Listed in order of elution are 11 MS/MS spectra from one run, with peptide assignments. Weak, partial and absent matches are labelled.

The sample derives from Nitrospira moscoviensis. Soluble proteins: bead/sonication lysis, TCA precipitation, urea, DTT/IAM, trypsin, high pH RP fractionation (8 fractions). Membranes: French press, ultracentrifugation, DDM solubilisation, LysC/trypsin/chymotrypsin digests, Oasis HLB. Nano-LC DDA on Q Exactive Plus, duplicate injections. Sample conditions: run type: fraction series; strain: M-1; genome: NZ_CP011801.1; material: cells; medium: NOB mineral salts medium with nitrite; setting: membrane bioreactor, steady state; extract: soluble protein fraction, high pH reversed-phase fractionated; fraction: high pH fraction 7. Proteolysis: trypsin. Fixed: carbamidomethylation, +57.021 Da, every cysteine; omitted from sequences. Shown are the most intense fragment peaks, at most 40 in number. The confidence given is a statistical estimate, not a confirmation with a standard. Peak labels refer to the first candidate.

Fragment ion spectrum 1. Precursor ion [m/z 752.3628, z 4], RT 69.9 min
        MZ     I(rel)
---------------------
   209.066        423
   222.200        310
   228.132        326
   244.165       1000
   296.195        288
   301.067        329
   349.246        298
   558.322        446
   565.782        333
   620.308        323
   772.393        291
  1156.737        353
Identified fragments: 244.165 is y2; 772.393 is y13++
Match: GFLPPDPCDHLPDCDTLNQLGRELPK isolated at M+2, probability 60%; else none of these, probability 40%
Measured neutral mass: 3005.422 Da (M+2 peak)

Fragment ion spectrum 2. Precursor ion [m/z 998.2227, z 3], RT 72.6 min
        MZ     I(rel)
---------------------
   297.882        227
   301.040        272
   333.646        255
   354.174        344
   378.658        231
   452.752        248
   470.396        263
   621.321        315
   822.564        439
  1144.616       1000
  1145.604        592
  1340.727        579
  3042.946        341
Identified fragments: 621.321 is y6; 1144.616 is y11; 1340.727 is y13; 822.564 is b7; 354.174 is internal PQQ
Match: KTRPIILPQQFGGSQPVPEALLTGSQTK isolated at M+1, probability 60%; else none of these, probability 40%
Measured neutral mass: 2991.646 Da (M+1 peak)

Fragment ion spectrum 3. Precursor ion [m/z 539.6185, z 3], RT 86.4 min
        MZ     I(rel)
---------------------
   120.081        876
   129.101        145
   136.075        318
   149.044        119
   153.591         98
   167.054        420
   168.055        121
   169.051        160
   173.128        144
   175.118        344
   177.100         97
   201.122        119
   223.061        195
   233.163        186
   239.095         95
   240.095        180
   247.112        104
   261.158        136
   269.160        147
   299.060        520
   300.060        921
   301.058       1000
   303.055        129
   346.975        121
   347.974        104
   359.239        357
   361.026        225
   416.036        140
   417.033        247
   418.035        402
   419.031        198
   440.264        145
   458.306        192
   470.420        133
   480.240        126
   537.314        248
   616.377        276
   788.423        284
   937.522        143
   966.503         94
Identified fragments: 175.118 is y1; 359.239 is y3; 458.306 is y4; 616.377 is y6; 788.423 is y8; 261.158 is b2; 233.163 is a2; 120.081 is immonium F; 136.075 is immonium Y
Match: FLYGFTVGDGTVAIR isolated at M+1, probability 90%
Bonds covered: 6 of 14
Measured neutral mass: 1615.834 Da (M+1 peak)

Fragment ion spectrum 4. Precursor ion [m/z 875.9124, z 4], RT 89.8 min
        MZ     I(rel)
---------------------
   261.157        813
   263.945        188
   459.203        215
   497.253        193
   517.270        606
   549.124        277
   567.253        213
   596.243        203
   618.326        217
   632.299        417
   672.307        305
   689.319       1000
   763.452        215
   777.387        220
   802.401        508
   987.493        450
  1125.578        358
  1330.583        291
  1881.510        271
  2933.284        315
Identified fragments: 517.270 is y5; 632.299 is y6; 689.319 is y7; 802.401 is y8; 567.253 is b5
Match: GYFAQAM(+15.99)AAAPQSGQAHYN(+0.98)YALALNALGDAEAAR isolated at M+1, probability 30%; else GYFAQAM(+15.99)AAAPQSGQAHYNYALALNALGDAEAAR isolated at M+2, probability 15%; else GYFAQAM(+15.99)AAAPQ(+0.98)SGQAHYNYALALNALGDAEAAR isolated at M+1, probability 5%; else GYFAQAM(+15.99)AAAPQSGQ(+0.98)AHYNYALALNALGDAEAAR isolated at M+1, probability 5%; else none of these, probability 45%
Measured neutral mass: 3499.620 Da (M+1 peak)

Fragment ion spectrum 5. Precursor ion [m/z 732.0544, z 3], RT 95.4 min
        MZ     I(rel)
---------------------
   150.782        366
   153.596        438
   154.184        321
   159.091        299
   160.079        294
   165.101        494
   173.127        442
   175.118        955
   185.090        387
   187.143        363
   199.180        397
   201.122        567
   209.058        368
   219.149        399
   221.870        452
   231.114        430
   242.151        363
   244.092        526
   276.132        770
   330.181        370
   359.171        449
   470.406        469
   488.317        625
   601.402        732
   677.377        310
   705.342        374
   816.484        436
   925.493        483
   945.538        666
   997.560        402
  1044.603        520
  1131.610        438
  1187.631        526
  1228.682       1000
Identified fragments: 175.118 is y1; 488.317 is y4; 601.402 is y5; 816.484 is y7; 945.538 is y8; 1044.603 is y9; 1228.682 is y11; 276.132 is b2; 359.171 is b3-H2O
Match: FQTVFVDQPSVENTISILR isolated at M+1, probability 90%
Bonds covered: 8 of 18
Measured neutral mass: 2193.141 Da (M+1 peak)

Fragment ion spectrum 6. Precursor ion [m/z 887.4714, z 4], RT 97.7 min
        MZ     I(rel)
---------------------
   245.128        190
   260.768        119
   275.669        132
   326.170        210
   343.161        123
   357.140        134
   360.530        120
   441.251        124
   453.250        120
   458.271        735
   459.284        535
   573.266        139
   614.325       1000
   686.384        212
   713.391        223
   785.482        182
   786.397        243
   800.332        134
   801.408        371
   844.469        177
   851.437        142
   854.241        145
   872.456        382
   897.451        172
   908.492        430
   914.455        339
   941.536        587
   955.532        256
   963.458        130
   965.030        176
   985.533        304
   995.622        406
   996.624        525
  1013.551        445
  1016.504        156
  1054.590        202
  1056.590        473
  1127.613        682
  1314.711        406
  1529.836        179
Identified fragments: 614.325 is y6; 713.391 is y7; 955.532 is y9; 1054.590 is y10; 686.384 is y13++; 1529.836 is y15; 844.469 is y17++; 908.492 is y19++; 965.030 is y20++; 1013.551 is y21++; 914.455 is b8; 326.170 is b3-NH3; 453.250 is b4-H2O; 343.161 is internal DNI
Match: IQTQTDNIIQTYTPIGASAASGFLVNKVPLGDGR isolated at M+1, probability 90%
Bonds covered: 11 of 33
Measured neutral mass: 3545.856 Da (M+1 peak)

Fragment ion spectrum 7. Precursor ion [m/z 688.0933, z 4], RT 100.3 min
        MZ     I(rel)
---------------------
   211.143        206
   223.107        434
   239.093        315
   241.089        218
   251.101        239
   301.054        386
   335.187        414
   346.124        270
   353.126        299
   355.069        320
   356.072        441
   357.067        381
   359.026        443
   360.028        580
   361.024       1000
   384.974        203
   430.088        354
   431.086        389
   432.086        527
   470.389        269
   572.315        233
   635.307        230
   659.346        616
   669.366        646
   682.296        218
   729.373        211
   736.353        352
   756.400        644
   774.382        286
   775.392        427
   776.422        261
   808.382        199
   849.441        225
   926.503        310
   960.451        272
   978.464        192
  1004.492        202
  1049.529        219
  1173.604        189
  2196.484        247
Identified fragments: 635.307 is y5; 736.353 is y6; 849.441 is y7; 1049.529 is y9
Match: ASSYMFFKPNLKDVAAELTDEMIK isolated at M+1, probability 60%; else none of these, probability 40%
Measured neutral mass: 2748.344 Da (M+1 peak)

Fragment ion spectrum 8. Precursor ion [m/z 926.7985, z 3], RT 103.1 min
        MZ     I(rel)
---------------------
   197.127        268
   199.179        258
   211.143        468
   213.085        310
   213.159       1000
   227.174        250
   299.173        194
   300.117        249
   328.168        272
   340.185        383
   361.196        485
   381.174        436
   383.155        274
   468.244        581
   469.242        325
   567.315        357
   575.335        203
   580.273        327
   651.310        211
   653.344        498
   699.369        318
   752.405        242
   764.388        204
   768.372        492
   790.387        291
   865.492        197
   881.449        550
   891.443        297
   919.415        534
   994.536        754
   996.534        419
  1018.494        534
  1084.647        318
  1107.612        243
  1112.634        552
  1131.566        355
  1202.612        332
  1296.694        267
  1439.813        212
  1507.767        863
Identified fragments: 361.196 is y2; 790.387 is y6; 919.415 is y7; 1018.494 is y8; 1131.566 is y9; 1202.612 is y10; 891.443 is y16++; 752.405 is b8; 865.492 is b9; 996.534 is b10; 381.174 is internal PPAD; 580.273 is internal PPADAQ
Match: AVWAGPGIIMPPADAQALVEQTAEWR isolated at M+1, probability 80%; else AVWAGPGIIMPPADAQ(+0.98)ALVEQTAEWR, probability 10%
Measured neutral mass: 2777.374 Da (M+1 peak)

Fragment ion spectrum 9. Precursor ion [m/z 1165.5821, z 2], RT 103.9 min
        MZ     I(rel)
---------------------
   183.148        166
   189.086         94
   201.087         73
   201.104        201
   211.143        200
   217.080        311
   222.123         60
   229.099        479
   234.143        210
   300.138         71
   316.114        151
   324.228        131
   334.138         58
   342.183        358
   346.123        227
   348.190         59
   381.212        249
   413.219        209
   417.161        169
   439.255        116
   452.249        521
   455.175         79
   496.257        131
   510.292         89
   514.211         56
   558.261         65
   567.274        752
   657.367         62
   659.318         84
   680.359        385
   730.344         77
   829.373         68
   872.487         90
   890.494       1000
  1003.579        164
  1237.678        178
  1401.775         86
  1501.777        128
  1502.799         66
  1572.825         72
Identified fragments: 234.143 is y2; 381.212 is y3; 452.249 is y4; 567.274 is y5; 680.359 is y6; 890.494 is y8; 1003.579 is y9; 1237.678 is y11; 1501.777 is y13; 1572.825 is y14; 217.080 is b2; 346.123 is b3; 417.161 is b4; 514.211 is b5; 829.373 is b8; 872.487 is y8-H2O; 189.086 is a2; 183.148 is internal LP-CO; 201.087 is internal EA; 201.104 is internal PM-CO; 211.143 is internal LP; 229.099 is internal PM; 300.138 is internal APM; 316.114 is internal DEA; 324.228 is internal LPI; 334.138 is internal N(+0.98)AF; 342.183 is internal PML; 348.190 is internal SFL; 413.219 is internal APML; 439.255 is internal PIIN(+0.98); 510.292 is internal PIIN(+0.98)A
Match: TDEAPMLATYSFLPIIN(+0.98)AFSK, probability 99%
Bonds covered: 14 of 20
Measured neutral mass: 2329.150 Da

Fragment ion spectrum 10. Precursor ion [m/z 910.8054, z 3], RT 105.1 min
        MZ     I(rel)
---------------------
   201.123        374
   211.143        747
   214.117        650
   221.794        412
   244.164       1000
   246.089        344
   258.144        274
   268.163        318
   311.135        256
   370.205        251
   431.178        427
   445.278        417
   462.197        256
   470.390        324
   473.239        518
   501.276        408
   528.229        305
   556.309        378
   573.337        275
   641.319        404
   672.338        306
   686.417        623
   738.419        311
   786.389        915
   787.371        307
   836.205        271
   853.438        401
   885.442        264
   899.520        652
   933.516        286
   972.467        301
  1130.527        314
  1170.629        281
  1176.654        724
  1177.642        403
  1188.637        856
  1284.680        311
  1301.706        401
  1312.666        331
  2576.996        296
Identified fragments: 445.278 is y4; 573.337 is y5; 686.417 is y6; 899.520 is y8; 1188.637 is y11; 1301.706 is y12; 431.178 is b4; 528.229 is b5; 641.319 is b6; 556.309 is y5-NH3; 1170.629 is y11-H2O; 1284.680 is y12-NH3; 1312.666 is y24-H2O++; 370.205 is internal LQQ; 462.197 is internal FDAQ; 473.239 is internal DPIF; 672.338 is internal PIFDAQ
Match: SVEDPIFDAQVNILGTMNVLQQAVK isolated at M+1, probability 70%; else SVEDPIFDAQVN(+0.98)ILGTMNVLQQAVK, probability 15%; else SVEDPIFDAQ(+0.98)VNILGTMNVLQQAVK, probability 5%
Measured neutral mass: 2729.394 Da (M+1 peak)

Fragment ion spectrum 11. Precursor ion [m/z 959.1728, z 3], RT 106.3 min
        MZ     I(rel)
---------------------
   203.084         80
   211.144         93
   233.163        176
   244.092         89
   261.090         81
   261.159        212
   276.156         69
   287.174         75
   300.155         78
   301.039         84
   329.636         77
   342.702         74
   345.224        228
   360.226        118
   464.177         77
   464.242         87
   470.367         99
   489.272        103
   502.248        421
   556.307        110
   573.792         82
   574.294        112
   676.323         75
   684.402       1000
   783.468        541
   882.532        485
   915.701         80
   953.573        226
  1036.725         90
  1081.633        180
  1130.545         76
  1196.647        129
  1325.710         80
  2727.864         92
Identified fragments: 345.224 is y3; 684.402 is y6; 342.702 is y6++; 783.468 is y7; 882.532 is y8; 953.573 is y9; 1081.633 is y10; 1196.647 is y11; 1325.710 is y12; 261.159 is b2; 360.226 is b3; 489.272 is b4; 233.163 is a2; 211.144 is internal PL; 244.092 is internal DQ; 300.155 is internal VEA
Match: LFVEAFDNPLLAAM(+15.99)EDQAVVPLEGLR isolated at M+2, probability 85%; else none of these, probability 15%
Bonds covered: 11 of 25
Measured neutral mass: 2874.497 Da (M+2 peak)